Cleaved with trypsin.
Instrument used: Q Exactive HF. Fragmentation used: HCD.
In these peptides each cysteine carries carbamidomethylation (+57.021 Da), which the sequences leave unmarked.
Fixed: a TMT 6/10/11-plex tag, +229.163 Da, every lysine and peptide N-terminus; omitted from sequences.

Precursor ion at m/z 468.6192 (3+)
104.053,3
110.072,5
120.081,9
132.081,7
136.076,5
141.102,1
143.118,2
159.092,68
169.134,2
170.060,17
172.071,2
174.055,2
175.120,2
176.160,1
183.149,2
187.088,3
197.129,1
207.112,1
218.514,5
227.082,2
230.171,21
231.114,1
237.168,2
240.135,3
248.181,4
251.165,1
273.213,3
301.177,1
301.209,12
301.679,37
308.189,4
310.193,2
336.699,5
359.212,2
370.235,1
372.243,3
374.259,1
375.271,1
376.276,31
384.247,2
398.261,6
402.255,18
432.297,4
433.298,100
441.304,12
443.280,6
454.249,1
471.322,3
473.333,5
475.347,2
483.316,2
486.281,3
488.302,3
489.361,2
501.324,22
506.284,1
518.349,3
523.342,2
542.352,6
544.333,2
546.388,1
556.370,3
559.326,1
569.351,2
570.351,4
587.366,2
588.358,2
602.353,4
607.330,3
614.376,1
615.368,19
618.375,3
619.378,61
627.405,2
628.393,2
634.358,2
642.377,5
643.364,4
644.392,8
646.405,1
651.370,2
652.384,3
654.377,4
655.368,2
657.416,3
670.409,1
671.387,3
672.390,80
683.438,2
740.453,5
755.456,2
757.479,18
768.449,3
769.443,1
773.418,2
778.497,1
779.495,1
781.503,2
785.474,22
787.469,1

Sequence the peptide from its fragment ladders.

The 3+ precursor ion, m/z 468.6192, has neutral mass 1402.836 Da.

Beginning at water plus a proton (19.018), read the y ions from the C-terminus:
y1 376.276: +357.258 = K(+229.16)
y2 433.298: +57.022 = G
y3 619.378: +186.080 = W
What is left from the last y ion to MH+: 784.47 = a gap, not read here

b ions: N-terminus first, starting mass one proton (1.007):
b1 301.209: +300.202 = A with the terminal +229.16
b2 402.255: +101.046 = T
b3 501.324: +99.069 = V
b4 615.368: +114.044 = N
b5 672.390: +57.022 = G
b6 785.474: +113.084 = L/I
Beyond the last b ion, up to the whole peptide (MH+, less water): 600.36 = a gap, not read here

The peptide matched here is ATVNGLWGK; its mass is calculated as 1402.834 Da. The steps do not tell L from I, so the letters chosen there are not shown by the ladders.

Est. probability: 99%
Fragment assignments:
376.276,y1
433.298,y2
619.378,y3
310.193,y3 2+
301.209,b1
402.255,b2
501.324,b3
615.368,b4
672.390,b5
785.474,b6
602.353,y3-NH3
301.679,y3-NH3 2+
384.247,b2-H2O
483.316,b3-H2O
654.377,b5-H2O
655.368,b5-NH3
768.449,b6-NH3
273.213,a1
374.259,a2
473.333,a3
644.392,a5
757.479,a6
172.071,int. NG
159.092,immonium W
230.171,tag ion